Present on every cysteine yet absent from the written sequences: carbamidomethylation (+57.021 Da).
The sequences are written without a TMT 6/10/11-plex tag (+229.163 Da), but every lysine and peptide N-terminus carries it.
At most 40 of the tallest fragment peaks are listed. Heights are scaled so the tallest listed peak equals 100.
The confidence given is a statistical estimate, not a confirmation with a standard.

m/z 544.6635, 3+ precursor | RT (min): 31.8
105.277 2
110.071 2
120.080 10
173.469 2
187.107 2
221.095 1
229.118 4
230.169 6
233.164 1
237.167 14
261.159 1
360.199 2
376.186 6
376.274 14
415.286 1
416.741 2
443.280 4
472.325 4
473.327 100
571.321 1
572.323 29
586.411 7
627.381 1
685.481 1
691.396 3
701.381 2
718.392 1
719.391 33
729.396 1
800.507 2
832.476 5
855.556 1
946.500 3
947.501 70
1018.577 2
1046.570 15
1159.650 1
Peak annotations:
y1	376.274
y2	473.327
y2++	237.167
y3	586.411
y4	685.481
y5	800.507
b3	443.280
b4	572.323
b5	719.391
b6	832.476
b7	947.501
b8	1046.570
b9	1159.650
b5-H2O	701.381
a3	415.286
a5	691.396
a8	1018.577
internal VE	229.118
internal FL-CO	233.164
internal FL	261.159
internal VEF	376.186
immonium F	120.080
intact tag	230.169
Sequences that fit:
1. GGVEFLDVIPK: 99%
PTMs: only the fixed ones | Formula: C71[13C]8H128N14[15N]2O20 | Mass error: -0.8 ppm | Explained intensity: 93% | Cleavages seen: 8 of 10 | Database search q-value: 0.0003 | Protein: Phenylacetyl-CoA ligase-like protein (CTHT_0008210, G0RZZ9) | Protein's organism: Chaetomium thermophilum

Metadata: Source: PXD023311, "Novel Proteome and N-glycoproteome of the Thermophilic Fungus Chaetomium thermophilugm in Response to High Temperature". The sample was prepared from Thermochaetoides thermophila. The sample: strain: CGMCC 3.17990; material: mycelium; medium: CCM medium; time: 3 days growth; temperature: 30, 50 and 55 °C mixed in one TMT set; fraction: 6. Protease for the digest: trypsin. Instrument: Q Exactive Plus; fragmentation: HCD.